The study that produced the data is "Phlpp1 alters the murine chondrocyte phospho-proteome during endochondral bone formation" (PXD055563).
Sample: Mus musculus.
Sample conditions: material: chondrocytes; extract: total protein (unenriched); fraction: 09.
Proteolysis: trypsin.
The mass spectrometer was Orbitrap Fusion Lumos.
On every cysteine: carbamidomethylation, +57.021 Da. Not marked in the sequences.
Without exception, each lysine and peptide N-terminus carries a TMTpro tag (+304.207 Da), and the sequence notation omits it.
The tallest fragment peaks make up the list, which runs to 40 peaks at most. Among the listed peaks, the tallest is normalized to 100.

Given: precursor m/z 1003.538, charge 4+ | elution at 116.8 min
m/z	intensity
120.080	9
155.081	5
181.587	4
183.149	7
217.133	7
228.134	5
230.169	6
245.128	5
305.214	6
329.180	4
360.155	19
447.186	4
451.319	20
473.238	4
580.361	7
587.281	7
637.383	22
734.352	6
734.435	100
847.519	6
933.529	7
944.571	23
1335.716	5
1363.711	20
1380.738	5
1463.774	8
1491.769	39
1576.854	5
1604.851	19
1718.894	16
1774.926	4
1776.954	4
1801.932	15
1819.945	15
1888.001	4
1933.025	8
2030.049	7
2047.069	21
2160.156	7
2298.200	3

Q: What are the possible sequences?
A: RLETEASSGQQLNTLNLSSPFDLNFPLPGEK
How sure: 99%

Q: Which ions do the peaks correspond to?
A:
451.319,y1
580.361,y2
637.383,y3
734.435,y4
847.519,y5
944.571,y6
933.529,b5
1363.711,b10
1491.769,b11
1604.851,b12
1718.894,b13
1819.945,b14
1933.025,b15
2047.069,b16
2160.156,b17
1801.932,b14-18
2030.049,b16-17
1335.716,a10
1463.774,a11
1576.854,a12
155.081,int. PG
217.133,int. PF-28
228.134,int. LN
245.128,int. PF
329.180,int. LNT
360.155,int. PFD
447.186,int. SPFD
473.238,int. PFDL
587.281,int. PFDLN
734.352,int. PFDLNF
120.080,imm F
305.214,cleaved tag

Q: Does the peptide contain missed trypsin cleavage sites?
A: The missed-cleavage count is 1, with no cut after R1.

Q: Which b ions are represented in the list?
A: b5, b10, b11, b12, b13, b14, b15, b16 and b17.

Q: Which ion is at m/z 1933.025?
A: mz=1933.025; ion=b15; description=the first 15 residues (RLETEASSGQQLNTL), charge 1+

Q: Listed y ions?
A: y1, y2, y3, y4, y5 and y6.